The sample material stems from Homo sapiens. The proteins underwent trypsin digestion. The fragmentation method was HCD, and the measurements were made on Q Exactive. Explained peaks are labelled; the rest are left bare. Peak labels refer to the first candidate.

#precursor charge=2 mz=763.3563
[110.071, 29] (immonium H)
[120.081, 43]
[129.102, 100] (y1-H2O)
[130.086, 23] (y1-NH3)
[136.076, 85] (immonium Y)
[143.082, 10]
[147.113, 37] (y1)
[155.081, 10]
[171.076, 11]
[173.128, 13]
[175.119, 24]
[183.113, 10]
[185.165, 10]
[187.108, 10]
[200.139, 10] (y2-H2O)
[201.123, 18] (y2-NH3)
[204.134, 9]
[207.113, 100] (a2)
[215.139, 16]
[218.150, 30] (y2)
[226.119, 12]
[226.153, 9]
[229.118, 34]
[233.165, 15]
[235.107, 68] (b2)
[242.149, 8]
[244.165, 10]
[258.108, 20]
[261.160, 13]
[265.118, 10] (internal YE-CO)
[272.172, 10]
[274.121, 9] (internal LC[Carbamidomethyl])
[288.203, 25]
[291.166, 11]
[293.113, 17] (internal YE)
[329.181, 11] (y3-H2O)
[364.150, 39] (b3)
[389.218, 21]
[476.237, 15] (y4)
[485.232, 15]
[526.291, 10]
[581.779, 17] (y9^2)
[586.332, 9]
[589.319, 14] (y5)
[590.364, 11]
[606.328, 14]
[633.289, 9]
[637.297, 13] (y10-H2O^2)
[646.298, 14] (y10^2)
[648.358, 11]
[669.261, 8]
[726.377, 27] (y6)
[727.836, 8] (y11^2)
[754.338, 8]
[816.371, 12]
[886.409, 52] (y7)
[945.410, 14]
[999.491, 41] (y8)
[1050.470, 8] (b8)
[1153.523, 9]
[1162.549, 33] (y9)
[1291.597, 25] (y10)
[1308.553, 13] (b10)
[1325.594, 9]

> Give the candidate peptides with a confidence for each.
AYEYLC[Carbamidomethyl]HLEEAK
Confidence: firm